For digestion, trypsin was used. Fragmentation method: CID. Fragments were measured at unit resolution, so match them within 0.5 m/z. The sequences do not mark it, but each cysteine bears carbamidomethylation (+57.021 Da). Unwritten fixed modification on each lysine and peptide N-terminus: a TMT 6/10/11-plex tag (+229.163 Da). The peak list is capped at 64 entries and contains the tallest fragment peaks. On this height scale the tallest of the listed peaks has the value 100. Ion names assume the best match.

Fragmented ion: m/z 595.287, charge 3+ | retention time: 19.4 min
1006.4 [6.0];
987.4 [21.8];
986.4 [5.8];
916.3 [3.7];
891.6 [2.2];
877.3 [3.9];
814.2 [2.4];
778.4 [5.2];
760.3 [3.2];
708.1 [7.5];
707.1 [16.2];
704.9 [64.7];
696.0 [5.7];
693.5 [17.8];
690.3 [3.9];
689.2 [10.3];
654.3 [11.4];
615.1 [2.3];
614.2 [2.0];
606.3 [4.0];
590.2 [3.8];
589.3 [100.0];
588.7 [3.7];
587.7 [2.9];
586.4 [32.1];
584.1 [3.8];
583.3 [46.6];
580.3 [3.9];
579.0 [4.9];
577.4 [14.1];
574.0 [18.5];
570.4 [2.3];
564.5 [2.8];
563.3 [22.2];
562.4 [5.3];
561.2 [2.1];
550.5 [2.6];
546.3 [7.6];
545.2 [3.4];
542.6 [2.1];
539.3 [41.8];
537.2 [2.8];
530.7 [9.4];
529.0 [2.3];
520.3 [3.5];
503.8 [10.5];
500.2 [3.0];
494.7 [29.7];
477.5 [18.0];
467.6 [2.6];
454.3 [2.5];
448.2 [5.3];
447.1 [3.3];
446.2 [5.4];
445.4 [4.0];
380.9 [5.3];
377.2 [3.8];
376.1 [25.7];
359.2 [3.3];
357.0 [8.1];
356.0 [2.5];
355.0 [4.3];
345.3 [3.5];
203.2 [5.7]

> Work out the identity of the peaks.
376.1 [y1]; 477.5 [y2]; 707.1 [y4]; 778.4 [y5]; 454.3 [y6²⁺]; 546.3 [y8²⁺]; 446.2 [b2]; 606.3 [b3]; 693.5 [b4]; 877.3 [b6]; 1006.4 [b7]; 503.8 [b7²⁺]; 539.3 [b8²⁺]; 654.3 [b10²⁺]; 704.9 [b11²⁺]; 689.2 [y4-H2O]; 494.7 [b7-H2O²⁺]; 530.7 [b8-H2O²⁺ or b8-NH3²⁺]; 589.3 [p-H2O³⁺]; 377.2 [y1 iso1]; 708.1 [y4 iso1]

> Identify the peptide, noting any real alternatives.
ESCSPSEADDTK
Confidence: 0.99

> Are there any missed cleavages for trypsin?
No missed cleavages.